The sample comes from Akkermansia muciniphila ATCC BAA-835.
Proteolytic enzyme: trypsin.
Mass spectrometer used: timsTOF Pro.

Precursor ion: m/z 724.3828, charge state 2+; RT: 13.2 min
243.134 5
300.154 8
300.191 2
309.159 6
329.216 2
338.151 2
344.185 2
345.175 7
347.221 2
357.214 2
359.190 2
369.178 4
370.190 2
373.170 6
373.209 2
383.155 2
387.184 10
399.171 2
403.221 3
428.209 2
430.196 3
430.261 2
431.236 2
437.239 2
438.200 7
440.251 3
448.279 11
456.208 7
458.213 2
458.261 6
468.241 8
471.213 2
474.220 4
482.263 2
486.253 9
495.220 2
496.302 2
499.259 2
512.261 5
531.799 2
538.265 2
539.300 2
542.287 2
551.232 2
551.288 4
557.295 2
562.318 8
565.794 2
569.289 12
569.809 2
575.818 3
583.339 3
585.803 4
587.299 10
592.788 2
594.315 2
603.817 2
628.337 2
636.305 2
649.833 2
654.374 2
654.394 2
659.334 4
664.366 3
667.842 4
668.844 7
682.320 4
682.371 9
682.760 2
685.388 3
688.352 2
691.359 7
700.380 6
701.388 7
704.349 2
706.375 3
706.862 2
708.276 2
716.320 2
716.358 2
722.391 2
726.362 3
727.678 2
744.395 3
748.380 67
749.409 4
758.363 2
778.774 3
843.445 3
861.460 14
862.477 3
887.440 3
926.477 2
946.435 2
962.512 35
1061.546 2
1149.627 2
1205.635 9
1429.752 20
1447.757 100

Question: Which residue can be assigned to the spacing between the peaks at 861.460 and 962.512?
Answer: The observed gap, 101.052, agrees with the residue mass of threonine (T), 101.048.

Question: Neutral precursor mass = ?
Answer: Applying (m/z − 1.00728) × 2 yields 1446.751 Da.

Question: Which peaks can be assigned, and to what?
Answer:
  448.28 y4
  562.32 y5 +N
  691.36 y6 +E
  748.38 y7 +G
  861.46 y8 +L
  431.24 y8²⁺
  962.51 y9 +T
  1205.64 y12 +GSV
  667.84 y13²⁺ +E
  243.13 b2 +IE
  300.15 b3 +G
  387.18 b4 +S
  486.25 b5 +V
  587.30 b6 +T
  700.38 b7 +L
  329.22 y3-H2O
  430.26 y4-H2O
  843.45 y8-H2O
  594.32 y12-H2O²⁺
  659.33 y13-NH3²⁺
  369.18 b4-H2O
  468.24 b5-H2O
  569.29 b6-H2O
  682.37 b7-H2O
  359.19 a4
  458.26 a5
  1447.76 p
  345.18 internal GSVT
  373.17 internal EGSV

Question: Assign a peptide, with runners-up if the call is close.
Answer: IEGSVTLGENTTVK
Match confidence: 0.99

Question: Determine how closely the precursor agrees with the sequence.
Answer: m/z (calc) = 724.3856; error = -3.8 ppm.

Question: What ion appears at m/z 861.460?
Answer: Ion: y8. m/z: 861.460. Corresponds to the last 8 residues (LGENTTVK), charge 1+.

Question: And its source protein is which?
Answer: Outer membrane autotransporter barrel domain protein (Amuc_0687, B2UPY9), residues 337 to 350.

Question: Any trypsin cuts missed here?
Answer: No missed sites.